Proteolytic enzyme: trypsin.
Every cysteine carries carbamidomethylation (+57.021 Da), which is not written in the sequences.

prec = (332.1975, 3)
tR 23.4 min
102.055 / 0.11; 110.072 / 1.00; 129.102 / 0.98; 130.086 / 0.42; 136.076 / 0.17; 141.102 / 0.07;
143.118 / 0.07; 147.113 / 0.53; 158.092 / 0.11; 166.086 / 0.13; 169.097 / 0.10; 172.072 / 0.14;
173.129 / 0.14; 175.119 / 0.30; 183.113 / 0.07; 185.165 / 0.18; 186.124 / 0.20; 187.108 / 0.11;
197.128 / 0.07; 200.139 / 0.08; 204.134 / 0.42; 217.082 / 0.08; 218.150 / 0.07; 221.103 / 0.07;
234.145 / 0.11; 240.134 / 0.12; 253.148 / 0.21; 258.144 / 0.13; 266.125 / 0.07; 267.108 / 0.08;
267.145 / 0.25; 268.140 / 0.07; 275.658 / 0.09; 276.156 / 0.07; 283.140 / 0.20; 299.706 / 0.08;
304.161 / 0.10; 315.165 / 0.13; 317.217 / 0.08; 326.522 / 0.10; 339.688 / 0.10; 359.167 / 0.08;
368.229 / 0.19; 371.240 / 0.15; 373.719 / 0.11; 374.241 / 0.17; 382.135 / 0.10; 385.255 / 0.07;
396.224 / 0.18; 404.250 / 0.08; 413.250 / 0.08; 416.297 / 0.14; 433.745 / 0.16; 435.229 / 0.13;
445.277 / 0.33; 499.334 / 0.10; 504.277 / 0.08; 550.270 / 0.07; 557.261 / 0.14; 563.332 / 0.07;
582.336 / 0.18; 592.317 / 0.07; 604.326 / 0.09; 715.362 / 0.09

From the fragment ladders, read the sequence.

Precursor m/z 332.1975, charge 3+, neutral mass 993.571 Da.

Take water plus a proton (19.018) as the start and read the y series from the C-terminus:
y1 147.113: +128.095 = K
y2 204.134: +57.021 = G
y3 317.217: +113.083 = L/I
y4 374.241: +57.024 = G
y5 445.277: +71.036 = A
y6 582.336: +137.059 = H
The gap from the last y ion to the whole peptide (MH+) is 412.24, which corresponds to a gap that this step does not resolve

The b ladder begins at 1.007 (a proton) and is read from the N-terminus:
b2 186.124: +185.117 = a mass that would fit G + K
b4 413.250: +227.126 = a mass that would fit A + R, or L/I + N, or Q + V

Putting the steps together: [185.117 Da][227.126 Da]HAGLGK. This is not a full sequence. L stands for leucine or isoleucine, which have the same mass.

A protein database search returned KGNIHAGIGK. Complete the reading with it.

185.117 = KG (calculated 185.116)
227.126 = NI (calculated 227.127)
Its calculated mass is 993.572 Da, and the precursor gives 993.571.

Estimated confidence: 99%
Peak annotations: 110.072 = H immonium | 129.102 = y1-H2O | 130.086 = y1-NH3 | 147.113 = y1 | 169.097 = b2-NH3 | 172.072 = int. GN | 186.124 = b2 | 187.108 = y2-NH3 | 204.134 = y2 | 266.125 = int. HAG | 267.145 = b5-NH3 2+ | 275.658 = b5 2+ | 283.140 = b3-NH3 | 317.217 = y3 | 326.522 = p-NH3 3+ | 339.688 = b7 2+ | 374.241 = y4 | 385.255 = a4 | 413.250 = b4 | 433.745 = y9 2+ | 445.277 = y5 | 582.336 = y6